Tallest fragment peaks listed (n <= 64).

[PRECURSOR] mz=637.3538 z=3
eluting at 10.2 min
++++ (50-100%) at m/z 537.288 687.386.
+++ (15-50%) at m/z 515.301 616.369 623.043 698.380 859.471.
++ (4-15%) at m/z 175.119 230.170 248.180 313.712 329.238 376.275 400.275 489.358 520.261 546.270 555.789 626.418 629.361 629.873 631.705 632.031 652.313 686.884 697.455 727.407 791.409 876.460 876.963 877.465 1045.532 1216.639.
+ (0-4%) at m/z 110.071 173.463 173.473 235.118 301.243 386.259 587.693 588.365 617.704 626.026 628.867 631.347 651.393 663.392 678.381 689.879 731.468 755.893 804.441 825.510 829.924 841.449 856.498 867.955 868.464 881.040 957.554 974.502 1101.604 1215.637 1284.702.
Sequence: [TMT6plex]-VAN[Deamidated]GTLK[TMT6plex]DDPHQR
Reliability: 99%
Mods: a TMT 6/10/11-plex tag on the N-terminus, deamidation on N3 and a TMT 6/10/11-plex tag on K7 | Elemental formula: C76[13C]8H138N22[15N]2O26 | Monoisotopic mass: 1909.0423 Da | Protein: Uncharacterized protein (CTHT_0036110, G0S7A0) | Taxon: Chaetomium thermophilum | Residues the ladder does not order: G4-D8, P10-H11
Interpreted peaks: b9^2 at 687.386, y4 at 537.288, b3 at 515.301, y10^2 at 698.380, b12-H2O^2 at 859.471, cleaved tag at 230.170, b8^2 at 629.873, y1 at 175.119, y5 at 652.313, y4-NH3 at 520.261, b1 at 329.238, b2 at 400.275, y12^2 at 791.409, b12^2 at 868.464, immonium H at 110.071, a1 at 301.243, internal PH at 235.118, b11^2 at 804.441, y11^2 at 755.893, precursor-H2O^3 at 631.347, b9-H2O^2 at 678.381

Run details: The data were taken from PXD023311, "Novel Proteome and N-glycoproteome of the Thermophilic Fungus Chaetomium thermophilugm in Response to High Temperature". Species of origin: Thermochaetoides thermophila. Digestion was done with trypsin. Acquisition details: instrument Q Exactive Plus, fragmentation HCD.